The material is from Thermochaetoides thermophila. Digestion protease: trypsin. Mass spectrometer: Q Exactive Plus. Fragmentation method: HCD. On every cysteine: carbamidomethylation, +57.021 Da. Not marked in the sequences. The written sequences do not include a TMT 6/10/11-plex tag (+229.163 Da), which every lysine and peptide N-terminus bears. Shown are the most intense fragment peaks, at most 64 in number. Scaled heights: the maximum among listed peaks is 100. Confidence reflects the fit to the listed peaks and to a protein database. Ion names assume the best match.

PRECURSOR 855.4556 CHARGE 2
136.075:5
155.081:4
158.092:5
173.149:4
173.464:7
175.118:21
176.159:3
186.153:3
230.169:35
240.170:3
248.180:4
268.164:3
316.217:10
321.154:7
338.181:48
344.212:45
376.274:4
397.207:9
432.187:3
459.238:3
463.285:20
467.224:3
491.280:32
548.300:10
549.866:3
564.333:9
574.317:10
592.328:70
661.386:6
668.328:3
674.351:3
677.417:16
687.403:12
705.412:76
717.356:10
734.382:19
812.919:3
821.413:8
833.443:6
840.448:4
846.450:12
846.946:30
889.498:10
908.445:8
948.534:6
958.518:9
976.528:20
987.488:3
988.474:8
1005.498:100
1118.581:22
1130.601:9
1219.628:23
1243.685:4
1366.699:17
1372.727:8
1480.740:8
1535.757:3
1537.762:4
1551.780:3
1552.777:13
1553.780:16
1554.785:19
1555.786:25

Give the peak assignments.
{"175.118": "y1 +R", "338.181": "y2 +Y", "467.224": "y3 +E", "734.382": "y6 +PGI", "821.413": "y7 +S", "908.445": "y8 +S", "1005.498": "y9 +P", "1118.581": "y10 +L", "1219.628": "y11 +T", "1366.699": "y12 +F", "344.212": "b1 +N", "491.280": "b2 +F", "592.328": "b3 +T", "705.412": "b4 +L", "889.498": "b6 +PS", "976.528": "b7 +S", "1130.601": "b9 +PG", "1243.685": "b10 +I", "1372.727": "b11 +E", "158.092": "y1-NH3", "321.154": "y2-NH3", "717.356": "y6-NH3", "987.488": "y9-H2O", "988.474": "y9-NH3", "574.317": "b3-H2O", "687.403": "b4-H2O", "958.518": "b7-H2O", "316.217": "a1", "463.285": "a2", "564.333": "a3", "677.417": "a4", "948.534": "a7", "846.450": "prec-H2O^2+", "846.946": "prec-NH3^2+", "155.081": "internal PG", "268.164": "internal PGI", "397.207": "internal PGIE", "136.075": "imm Y", "230.169": "cleaved tag"}

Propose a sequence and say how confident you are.
  NFTLPSSPGIEYR - 99%

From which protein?
Arginine biosynthesis bifunctional protein ArgJ, mitochondrial (CTHT_0066530, G0SGJ3, Chaetomium thermophilum), residues 230 to 242.

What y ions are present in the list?
y1, y2, y3, y6, y7, y8, y9, y10, y11 and y12.